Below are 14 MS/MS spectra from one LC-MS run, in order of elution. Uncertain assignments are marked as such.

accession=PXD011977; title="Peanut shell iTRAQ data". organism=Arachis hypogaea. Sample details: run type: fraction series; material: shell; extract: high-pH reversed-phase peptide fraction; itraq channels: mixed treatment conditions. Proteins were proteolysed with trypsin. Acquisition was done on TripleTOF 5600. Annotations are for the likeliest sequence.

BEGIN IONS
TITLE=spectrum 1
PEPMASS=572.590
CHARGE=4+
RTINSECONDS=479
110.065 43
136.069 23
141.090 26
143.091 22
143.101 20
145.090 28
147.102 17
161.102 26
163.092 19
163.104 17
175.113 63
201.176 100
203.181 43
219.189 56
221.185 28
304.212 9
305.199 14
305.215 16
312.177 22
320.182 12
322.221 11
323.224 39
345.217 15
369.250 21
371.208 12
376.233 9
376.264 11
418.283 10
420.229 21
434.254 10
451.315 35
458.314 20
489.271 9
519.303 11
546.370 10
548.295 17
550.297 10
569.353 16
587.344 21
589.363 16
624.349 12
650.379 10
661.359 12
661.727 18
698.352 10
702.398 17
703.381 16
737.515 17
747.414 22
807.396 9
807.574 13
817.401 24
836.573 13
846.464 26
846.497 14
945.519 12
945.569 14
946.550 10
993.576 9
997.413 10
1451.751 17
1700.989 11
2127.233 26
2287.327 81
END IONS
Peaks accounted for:
458.314  y(4)
587.344  y(5) +E
817.401  y(7) +DD
1451.751  y(10) +SDK[+304.2054]
737.515  b(1) +[+304.2054]-K[+304.2054]
836.573  b(2) +V
1700.989  b(7)
2287.327  p
Top hit: [+304.2054]-K[+304.2054]VSDK[+304.2054]DDEGIIR (probable)
Calculated monoisotopic mass: 2286.3311 Da | Share of listed intensity explained: 15% | Observed mass: 2286.331 Da | Residues whose order the peaks leave open: S3-K5, G9-R12

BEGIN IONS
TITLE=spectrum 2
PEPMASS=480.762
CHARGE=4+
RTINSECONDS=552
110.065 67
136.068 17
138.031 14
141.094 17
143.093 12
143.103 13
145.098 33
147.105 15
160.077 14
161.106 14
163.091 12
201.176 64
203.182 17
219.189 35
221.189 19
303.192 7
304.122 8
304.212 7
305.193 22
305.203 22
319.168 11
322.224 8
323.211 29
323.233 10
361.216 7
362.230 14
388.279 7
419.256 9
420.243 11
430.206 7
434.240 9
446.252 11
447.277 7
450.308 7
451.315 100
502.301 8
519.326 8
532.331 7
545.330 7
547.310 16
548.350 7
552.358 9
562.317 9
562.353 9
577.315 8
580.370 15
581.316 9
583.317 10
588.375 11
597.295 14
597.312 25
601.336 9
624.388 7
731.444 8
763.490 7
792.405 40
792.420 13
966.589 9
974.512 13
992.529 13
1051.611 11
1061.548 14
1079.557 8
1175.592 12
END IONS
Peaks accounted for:
451.315  y(1) +K[+304.2054]
580.370  y(2) +E
548.350  b(2) +[+304.2054]-SR
792.420  b(4) +ED
446.252  b(5)^2+ +V
992.529  b(6) +T
1079.557  b(7) +S
597.312  b(8)^2+ +N
562.353  y(2)-H2O
974.512  b(6)-H2O
1061.548  b(7)-H2O
1175.592  b(8)-H2O
Top hit: [+304.2054]-SREDVTSNFEK[+304.2054] (secure)
Calculated monoisotopic mass: 1919.0210 Da | Share of listed intensity explained: 24% | Observed mass: 1919.019 Da | Residues whose order the peaks leave open: S1-R2, E3-D4

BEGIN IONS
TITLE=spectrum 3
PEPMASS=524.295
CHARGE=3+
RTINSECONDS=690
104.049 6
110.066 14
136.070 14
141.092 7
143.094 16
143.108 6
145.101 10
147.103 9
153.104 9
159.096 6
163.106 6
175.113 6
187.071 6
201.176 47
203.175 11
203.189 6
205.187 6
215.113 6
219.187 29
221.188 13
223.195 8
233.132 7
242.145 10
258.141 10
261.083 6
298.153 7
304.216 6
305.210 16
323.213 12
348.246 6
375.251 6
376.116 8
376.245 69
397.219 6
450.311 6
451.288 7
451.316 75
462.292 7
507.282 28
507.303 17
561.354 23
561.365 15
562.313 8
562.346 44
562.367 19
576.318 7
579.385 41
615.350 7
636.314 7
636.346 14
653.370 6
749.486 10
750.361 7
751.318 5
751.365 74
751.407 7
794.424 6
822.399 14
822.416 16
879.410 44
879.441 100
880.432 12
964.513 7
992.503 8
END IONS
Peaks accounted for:
451.316  y(1) +K[+304.2054]
579.385  y(2) +Q
749.486  y(4) +GL
375.251  y(4)^2+
376.245  b(1) +[+304.2054]-A
507.282  b(2) +M
751.365  b(4) +ED
822.399  b(5) +A
879.410  b(6) +G
992.503  b(7) +L
561.365  y(2)-H2O
562.346  y(2)-NH3
964.513  a(7)
376.116  int MED
Top hit: [+304.2054]-AMEDAGLQK[+304.2054] (secure)
Calculated monoisotopic mass: 1569.8646 Da | Share of listed intensity explained: 42% | Observed mass: 1569.863 Da | Residues whose order the peaks leave open: E3-D4

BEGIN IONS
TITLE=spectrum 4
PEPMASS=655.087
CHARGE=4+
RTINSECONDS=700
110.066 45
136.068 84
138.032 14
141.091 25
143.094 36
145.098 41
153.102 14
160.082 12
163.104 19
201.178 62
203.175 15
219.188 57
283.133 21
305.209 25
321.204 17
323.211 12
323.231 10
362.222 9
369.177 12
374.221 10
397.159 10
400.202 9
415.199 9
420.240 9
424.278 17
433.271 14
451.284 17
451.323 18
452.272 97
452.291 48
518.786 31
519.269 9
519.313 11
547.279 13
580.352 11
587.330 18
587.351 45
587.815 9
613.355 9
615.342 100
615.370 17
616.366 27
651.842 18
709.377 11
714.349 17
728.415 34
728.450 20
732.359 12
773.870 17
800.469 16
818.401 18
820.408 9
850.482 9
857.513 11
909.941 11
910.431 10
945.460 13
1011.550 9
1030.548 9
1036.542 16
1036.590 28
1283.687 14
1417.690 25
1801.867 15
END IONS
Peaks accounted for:
451.323  y(1) +K[+304.2054]
580.352  y(2) +E
518.786  y(7)^2+
651.842  y(9)^2+ +EH
1417.690  y(10) +D
773.870  y(11)^2+ +E
909.941  y(14)^2+ +GNT
945.460  y(15)^2+ +A
615.342  b(2) +[+304.2054]-FY
728.415  b(3) +I
424.278  a(1)
587.351  a(2)
305.209  cleaved tag
Top hit: [+304.2054]-FYIAGNTEDEHGEGGREK[+304.2054] (secure)
Calculated monoisotopic mass: 2616.3030 Da | Share of listed intensity explained: 26% | Observed mass: 2616.319 Da | Residues whose order the peaks leave open: F1-Y2, G5-T7, E10-H11, G12-R16

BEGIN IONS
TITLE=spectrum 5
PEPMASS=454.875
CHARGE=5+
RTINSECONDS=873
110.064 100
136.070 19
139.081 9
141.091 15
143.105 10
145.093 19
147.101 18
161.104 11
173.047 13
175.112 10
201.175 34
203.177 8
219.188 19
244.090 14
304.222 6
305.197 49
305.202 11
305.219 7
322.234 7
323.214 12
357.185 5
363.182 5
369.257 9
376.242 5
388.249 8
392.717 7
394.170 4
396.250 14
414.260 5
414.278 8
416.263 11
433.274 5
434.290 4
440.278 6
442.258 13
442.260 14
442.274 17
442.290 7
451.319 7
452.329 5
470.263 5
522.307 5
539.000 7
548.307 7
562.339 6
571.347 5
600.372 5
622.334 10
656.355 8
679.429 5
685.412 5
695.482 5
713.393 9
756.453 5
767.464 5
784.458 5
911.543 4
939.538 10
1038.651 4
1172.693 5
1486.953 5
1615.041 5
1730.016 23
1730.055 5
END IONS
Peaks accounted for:
396.250  y(4)^2+
1486.953  y(10)
539.000  y(12)^3+ +GA
1730.016  y(13) +D
442.274  b(1) +[+304.2054]-H
656.355  b(3) +VD
713.393  b(4) +G
392.717  b(5)^2+ +A
1172.693  y(7)-NH3
414.278  a(1)
Top hit: [+304.2054]-HVDGALLALREPSK[+304.2054]R (probable)
Calculated monoisotopic mass: 2269.3480 Da | Share of listed intensity explained: 14% | Observed mass: 2269.339 Da | Residues whose order the peaks leave open: L6-E11, P12-R15

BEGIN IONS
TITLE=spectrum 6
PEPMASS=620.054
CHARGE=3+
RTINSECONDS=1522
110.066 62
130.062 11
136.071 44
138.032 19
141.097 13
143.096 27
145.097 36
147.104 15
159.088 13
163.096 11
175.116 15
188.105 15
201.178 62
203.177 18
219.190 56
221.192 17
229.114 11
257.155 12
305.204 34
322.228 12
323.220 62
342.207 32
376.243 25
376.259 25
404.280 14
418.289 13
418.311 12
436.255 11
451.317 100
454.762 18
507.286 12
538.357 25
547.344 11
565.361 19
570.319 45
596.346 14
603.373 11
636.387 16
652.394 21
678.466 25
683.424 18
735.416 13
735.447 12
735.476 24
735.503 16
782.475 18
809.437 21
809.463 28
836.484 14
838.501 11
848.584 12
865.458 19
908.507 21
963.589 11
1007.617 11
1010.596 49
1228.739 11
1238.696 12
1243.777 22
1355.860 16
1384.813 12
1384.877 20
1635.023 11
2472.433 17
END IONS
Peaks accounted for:
451.317  y(1) +K[+304.2054]
735.476  y(5)
963.589  y(7) +DL
376.243  b(1) +[+304.2054]-A
257.155  b(2)^2+ +H
570.319  b(3) +G
683.424  b(4) +L
342.207  b(4)^2+
782.475  b(5) +V
1010.596  b(7) +LD
636.387  y(10)-NH3^2+
Top hit: [+304.2054]-AHGLVLDLGGGLK[+304.2054] (secure)
Calculated monoisotopic mass: 1857.1297 Da | Share of listed intensity explained: 24% | Observed mass: 1857.140 Da | Residues whose order the peaks leave open: G9-L12

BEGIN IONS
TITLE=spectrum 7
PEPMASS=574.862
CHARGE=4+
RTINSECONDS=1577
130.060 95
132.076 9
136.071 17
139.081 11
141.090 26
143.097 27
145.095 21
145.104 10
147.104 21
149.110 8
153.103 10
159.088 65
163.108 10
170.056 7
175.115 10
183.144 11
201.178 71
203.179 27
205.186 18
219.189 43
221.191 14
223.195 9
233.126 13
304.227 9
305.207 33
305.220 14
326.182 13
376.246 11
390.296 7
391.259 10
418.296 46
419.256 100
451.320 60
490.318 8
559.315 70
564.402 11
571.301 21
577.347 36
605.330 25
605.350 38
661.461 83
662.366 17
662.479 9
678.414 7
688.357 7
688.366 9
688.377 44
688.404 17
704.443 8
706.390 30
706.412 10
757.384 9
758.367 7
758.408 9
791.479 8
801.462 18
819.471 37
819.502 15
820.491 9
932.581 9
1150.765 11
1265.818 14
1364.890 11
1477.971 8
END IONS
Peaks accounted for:
451.320  y(1) +K[+304.2054]
564.402  y(2) +I
661.461  y(3) +P
1150.765  y(5) +GK[+304.2054]
1265.818  y(6) +D
1364.890  y(7) +V
1477.971  y(8) +L
419.256  b(1) +[+304.2054]-N
605.330  b(2) +W
706.390  b(3) +T
819.471  b(4) +L
688.377  b(3)-H2O
801.462  b(4)-H2O
391.259  a(1)
577.347  a(2)
791.479  a(4)
Top hit: [+304.2054]-NWTLLVDGK[+304.2054]PIK[+304.2054] (uncertain); [+304.2054]-NWTLIVDGK[+304.2054]PIK[+304.2054] (uncertain)
Leucine and isoleucine cannot be told apart here.
Observed mass: 2295.419 Da

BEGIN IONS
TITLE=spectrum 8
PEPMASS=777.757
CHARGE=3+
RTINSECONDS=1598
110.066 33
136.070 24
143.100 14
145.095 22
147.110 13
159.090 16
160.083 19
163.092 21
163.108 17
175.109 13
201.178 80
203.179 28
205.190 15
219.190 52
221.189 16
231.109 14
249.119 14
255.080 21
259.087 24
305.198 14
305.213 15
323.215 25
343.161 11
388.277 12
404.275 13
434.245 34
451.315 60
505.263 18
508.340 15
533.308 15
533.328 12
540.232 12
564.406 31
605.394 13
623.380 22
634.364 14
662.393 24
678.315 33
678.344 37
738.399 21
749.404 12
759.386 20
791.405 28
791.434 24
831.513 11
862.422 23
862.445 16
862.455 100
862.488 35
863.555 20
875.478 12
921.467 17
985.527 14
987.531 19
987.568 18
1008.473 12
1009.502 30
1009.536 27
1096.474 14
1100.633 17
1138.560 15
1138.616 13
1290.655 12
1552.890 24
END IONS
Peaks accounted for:
451.315  y(1) +K[+304.2054]
564.406  y(2) +I
533.328  b(2) +[+304.2054]-EV
791.405  b(4) +EE
862.445  b(5) +A
1009.502  b(6) +F
1138.560  b(7) +E
634.364  a(3)
305.213  cleaved tag
Top hit: [+304.2054]-EVEEAFETSAAGGNAIK[+304.2054] (probable)
Calculated monoisotopic mass: 2330.2215 Da | Share of listed intensity explained: 15% | Observed mass: 2330.249 Da | Residues whose order the peaks leave open: E1-V2, T8-A15

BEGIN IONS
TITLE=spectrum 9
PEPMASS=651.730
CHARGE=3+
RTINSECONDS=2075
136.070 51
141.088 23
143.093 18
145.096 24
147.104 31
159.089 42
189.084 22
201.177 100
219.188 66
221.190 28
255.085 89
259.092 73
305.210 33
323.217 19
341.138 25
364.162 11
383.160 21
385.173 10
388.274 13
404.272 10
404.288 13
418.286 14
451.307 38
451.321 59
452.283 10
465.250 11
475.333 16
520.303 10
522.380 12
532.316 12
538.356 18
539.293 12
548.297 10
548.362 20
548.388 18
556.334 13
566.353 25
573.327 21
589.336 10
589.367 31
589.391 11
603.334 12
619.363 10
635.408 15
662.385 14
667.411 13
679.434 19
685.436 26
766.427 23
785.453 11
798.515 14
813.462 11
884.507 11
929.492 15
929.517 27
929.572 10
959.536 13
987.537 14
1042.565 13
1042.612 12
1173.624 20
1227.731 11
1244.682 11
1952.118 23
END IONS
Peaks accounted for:
451.321  y(1) +K[+304.2054]
538.356  y(2) +S
685.436  y(3) +F
798.515  y(4) +I
404.288  b(1) +[+304.2054]-V
589.367  b(3) +AN
929.492  b(6) +PQD
1042.565  b(7) +I
667.411  y(3)-H2O
Top hit: [+304.2054]-VANPQDILIFSK[+304.2054] (probable)
Calculated monoisotopic mass: 1952.1556 Da | Share of listed intensity explained: 14% | Observed mass: 1952.168 Da | Residues whose order the peaks leave open: A2-N3, P4-D6

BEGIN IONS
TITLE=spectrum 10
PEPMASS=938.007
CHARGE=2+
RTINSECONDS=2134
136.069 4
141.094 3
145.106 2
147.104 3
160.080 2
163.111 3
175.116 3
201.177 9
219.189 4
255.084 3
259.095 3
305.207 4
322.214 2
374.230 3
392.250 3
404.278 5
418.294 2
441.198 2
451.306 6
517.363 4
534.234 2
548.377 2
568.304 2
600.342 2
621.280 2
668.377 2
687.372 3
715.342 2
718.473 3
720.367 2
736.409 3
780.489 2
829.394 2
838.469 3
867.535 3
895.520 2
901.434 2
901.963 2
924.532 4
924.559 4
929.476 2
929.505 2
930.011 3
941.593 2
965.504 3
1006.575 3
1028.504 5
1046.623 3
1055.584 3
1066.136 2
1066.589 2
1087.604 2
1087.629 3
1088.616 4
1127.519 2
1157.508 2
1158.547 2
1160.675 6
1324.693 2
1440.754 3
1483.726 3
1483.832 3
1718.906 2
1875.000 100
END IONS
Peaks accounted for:
175.116  y(1) +R
718.473  y(6)
1483.726  y(12)
392.250  b(1) +[+304.2054]-S
715.342  b(3) +C[+57.0215]Y
829.394  b(4) +N
1157.508  b(7) +AQE
929.476  p-NH3^2+
Top hit: [+304.2054]-SC[+57.0215]YNAQEIAVFLR (probable)
Calculated monoisotopic mass: 1873.9663 Da | Share of listed intensity explained: 8% | Observed mass: 1873.999 Da | Residues whose order the peaks leave open: C2-Y3, A5-E7, I8-L12

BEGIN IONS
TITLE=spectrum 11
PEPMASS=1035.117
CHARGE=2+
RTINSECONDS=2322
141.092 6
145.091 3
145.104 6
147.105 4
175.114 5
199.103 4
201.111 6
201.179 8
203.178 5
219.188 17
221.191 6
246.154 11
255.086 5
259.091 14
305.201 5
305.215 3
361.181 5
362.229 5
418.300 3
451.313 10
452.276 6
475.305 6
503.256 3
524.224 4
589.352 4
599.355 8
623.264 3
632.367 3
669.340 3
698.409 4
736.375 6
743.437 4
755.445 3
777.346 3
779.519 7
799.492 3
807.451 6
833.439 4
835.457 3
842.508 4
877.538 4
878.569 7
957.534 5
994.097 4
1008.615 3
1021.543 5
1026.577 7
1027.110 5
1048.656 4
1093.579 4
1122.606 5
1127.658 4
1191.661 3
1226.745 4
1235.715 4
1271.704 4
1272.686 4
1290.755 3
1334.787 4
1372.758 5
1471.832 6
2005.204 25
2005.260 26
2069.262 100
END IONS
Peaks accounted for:
451.313  y(1) +K[+304.2054]
878.569  y(5)
1048.656  y(7) +AV
362.229  b(1) +[+304.2054]-G
475.305  b(2) +I
589.352  b(3) +N
736.375  b(4) +M[+15.9949]
1021.543  b(7) +AVD
1272.686  b(10)-H2O
1026.577  p-NH3^2+
Top hit: [+304.2054]-GINM[+15.9949]AVDAVVTNLK[+304.2054] (probable)
Calculated monoisotopic mass: 2068.1812 Da | Share of listed intensity explained: 12% | Observed mass: 2068.219 Da | Residues whose order the peaks leave open: A5-D7, A8-V9, V10-L13

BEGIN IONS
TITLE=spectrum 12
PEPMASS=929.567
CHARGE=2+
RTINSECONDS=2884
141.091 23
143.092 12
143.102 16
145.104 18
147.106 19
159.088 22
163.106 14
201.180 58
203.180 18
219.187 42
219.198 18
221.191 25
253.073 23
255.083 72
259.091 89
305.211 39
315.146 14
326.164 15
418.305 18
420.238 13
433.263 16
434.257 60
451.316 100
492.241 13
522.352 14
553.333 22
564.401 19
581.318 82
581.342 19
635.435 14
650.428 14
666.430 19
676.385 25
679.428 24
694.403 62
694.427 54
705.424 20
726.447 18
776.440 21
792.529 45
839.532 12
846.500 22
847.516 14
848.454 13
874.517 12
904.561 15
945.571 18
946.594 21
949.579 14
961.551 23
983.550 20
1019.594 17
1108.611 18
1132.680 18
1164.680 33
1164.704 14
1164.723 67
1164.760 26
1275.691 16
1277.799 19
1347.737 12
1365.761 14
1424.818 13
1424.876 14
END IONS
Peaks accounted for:
451.316  y(1) +K[+304.2054]
726.447  y(3) +FQ
839.532  y(4) +I
1164.704  y(7) +PLD
1277.799  y(8) +I
1424.818  y(9) +F
434.257  b(1) +[+304.2054]-E
581.318  b(2) +F
694.403  b(3) +I
904.561  b(5) +PL
676.385  b(3)-H2O
553.333  a(2)
305.211  cleaved tag
Top hit: [+304.2054]-EFIPLDIFQK[+304.2054] (secure)
Calculated monoisotopic mass: 1857.0861 Da | Share of listed intensity explained: 28% | Observed mass: 1857.119 Da | Residues whose order the peaks leave open: P4-L5, F8-Q9

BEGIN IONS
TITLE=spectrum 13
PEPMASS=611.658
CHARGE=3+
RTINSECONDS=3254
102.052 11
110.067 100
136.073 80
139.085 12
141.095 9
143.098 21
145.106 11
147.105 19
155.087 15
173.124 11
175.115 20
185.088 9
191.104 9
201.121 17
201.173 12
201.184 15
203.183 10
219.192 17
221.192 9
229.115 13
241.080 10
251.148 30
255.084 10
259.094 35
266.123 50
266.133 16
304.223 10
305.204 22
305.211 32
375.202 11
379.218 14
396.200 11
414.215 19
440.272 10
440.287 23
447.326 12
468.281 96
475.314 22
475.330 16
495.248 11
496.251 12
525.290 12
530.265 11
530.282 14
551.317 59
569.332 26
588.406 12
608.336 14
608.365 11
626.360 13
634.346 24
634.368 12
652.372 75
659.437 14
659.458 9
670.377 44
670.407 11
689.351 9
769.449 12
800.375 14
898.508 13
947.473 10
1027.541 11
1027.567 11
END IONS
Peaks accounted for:
530.282  y(4)
468.281  b(1) +[+304.2054]-Y
569.332  b(2) +T
670.377  b(3) +T
769.449  b(4) +V
898.508  b(5) +E
1027.541  b(6) +E
551.317  b(2)-H2O
652.372  b(3)-H2O
440.287  a(1)
Top hit: [+304.2054]-YTTVEEYLHQFV (secure)
Calculated monoisotopic mass: 1831.9299 Da | Share of listed intensity explained: 28% | Observed mass: 1831.952 Da | Residues whose order the peaks leave open: Y7-L8, H9-V12

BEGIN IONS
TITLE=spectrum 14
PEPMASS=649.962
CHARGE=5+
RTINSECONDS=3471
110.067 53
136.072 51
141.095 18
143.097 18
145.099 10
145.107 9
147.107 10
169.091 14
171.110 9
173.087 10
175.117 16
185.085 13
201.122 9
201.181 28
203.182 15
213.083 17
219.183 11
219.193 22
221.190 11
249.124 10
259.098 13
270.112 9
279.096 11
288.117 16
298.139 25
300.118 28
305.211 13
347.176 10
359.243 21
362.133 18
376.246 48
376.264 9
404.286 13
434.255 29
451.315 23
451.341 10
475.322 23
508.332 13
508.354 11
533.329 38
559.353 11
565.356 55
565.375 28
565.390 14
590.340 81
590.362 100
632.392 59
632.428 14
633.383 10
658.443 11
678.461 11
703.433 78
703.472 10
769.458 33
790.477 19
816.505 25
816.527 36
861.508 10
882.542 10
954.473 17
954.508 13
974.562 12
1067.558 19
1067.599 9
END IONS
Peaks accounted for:
451.315  y(1) +K[+304.2054]
508.332  y(2) +G
565.356  y(3) +G
376.246  b(1) +[+304.2054]-A
590.340  b(3) +VD
816.505  b(5) +LL
1067.558  y(19)-H2O^2+
288.117  int DTA
298.139  int PAE
300.118  int PDS
136.072  imm(Y)
305.211  cleaved tag
Top hit: [+304.2054]-AVDLLYDTALISSGFTPDSPAELGGK[+304.2054] (probable)
Calculated monoisotopic mass: 3244.7328 Da | Share of listed intensity explained: 28% | Observed mass: 3244.774 Da | Residues whose order the peaks leave open: V2-D3, Y6-L23